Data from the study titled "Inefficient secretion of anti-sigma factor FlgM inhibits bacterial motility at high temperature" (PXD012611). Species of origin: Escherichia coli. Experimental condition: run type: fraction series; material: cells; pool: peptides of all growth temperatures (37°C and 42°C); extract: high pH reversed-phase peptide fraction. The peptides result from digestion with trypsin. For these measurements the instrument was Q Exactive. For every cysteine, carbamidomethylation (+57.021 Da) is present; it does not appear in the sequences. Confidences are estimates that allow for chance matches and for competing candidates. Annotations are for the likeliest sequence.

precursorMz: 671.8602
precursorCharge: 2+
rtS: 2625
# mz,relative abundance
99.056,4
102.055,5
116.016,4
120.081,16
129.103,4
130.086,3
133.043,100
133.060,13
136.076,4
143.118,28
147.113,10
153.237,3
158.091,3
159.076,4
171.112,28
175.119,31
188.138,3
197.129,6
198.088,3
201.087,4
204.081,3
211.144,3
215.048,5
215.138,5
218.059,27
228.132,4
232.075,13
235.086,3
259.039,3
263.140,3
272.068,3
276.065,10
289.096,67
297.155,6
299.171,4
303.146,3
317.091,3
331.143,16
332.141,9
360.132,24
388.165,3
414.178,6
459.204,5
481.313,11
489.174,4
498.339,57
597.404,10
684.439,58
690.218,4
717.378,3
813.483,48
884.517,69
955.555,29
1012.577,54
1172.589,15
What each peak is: y1 +R 175.119, y4 +PLI 498.339, y5 +V 597.404, y6 +S 684.439, y7 +E 813.483, y8 +A 884.517, y9 +A 955.555, y10 +G 1012.577, b2 +VA 171.112, b3 +C 331.143, b4 +G 388.165, b5 +A 459.204, y1-NH3 158.091, y4-NH3 481.313, a2 143.118, a3 303.146, int. VP 197.129, int. AE 201.087, int. AC-CO 204.081, int. PL 211.144, int. CG 218.059, int. AC 232.075, int. ACG 289.096, int. ACGA 360.132, imm(E) 102.055, imm(C(cam)) 133.043
Best candidate: VACGAAESVPLIR 99%
Modifications: only the fixed ones | Elemental formula: C57H99N17O18S | Calculated mass: 1341.7075 Da | Intensity explained: 81% | Backbone bonds with an ion: 9 of 12 | Organism: Escherichia coli